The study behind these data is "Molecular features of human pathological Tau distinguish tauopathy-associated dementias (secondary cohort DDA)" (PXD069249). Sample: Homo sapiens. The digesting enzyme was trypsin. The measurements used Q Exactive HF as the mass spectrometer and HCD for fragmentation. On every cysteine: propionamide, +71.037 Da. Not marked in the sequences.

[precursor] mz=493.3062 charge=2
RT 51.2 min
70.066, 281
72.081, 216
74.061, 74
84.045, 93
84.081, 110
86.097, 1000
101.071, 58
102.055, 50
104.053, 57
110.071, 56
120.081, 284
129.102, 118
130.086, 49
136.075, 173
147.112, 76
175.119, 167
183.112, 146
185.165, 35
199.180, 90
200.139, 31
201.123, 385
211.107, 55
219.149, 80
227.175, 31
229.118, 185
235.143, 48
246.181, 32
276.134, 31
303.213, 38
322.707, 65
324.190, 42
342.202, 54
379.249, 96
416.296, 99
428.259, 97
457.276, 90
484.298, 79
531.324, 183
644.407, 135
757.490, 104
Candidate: EVLLDIKR
Est. probability: 99%
Mods: none; Monoisotopic mass: 984.5968 Da; Matched intensity: 64%; Backbone bonds with an ion: 6 of 7; From protein: Protein kinase C and casein kinase substrate in neurons protein 1 (PACSIN1, Q9BY11); Species: Homo sapiens; Order not fixed by the main ion series: E1-V2
Peak annotations:
70.066, 281 [unassigned]
72.081, 216 [imm V]
74.061, 74 [unassigned]
84.045, 93 [imm E-H2O]
84.081, 110 [imm K-NH3]
86.097, 1000 [imm L/I]
101.071, 58 [unassigned]
102.055, 50 [a1]
104.053, 57 [unassigned]
110.071, 56 [unassigned]
120.081, 284 [unassigned]
129.102, 118 [unassigned]
130.086, 49 [unassigned]
136.075, 173 [unassigned]
147.112, 76 [unassigned]
175.119, 167 [y1]
183.112, 146 [unassigned]
185.165, 35 [unassigned]
199.180, 90 [LL-CO internal]
200.139, 31 [unassigned]
201.123, 385 [a2]
211.107, 55 [b2-H2O]
219.149, 80 [unassigned]
227.175, 31 [LL internal]
229.118, 185 [b2]
235.143, 48 [unassigned]
246.181, 32 [unassigned]
276.134, 31 [unassigned]
303.213, 38 [y2]
322.707, 65 [y5²⁺]
324.190, 42 [b3-H2O]
342.202, 54 [b3]
379.249, 96 [y6²⁺]
416.296, 99 [y3]
428.259, 97 [unassigned]
457.276, 90 [unassigned]
484.298, 79 [precursor-H2O²⁺]
531.324, 183 [y4]
644.407, 135 [y5]
757.490, 104 [y6]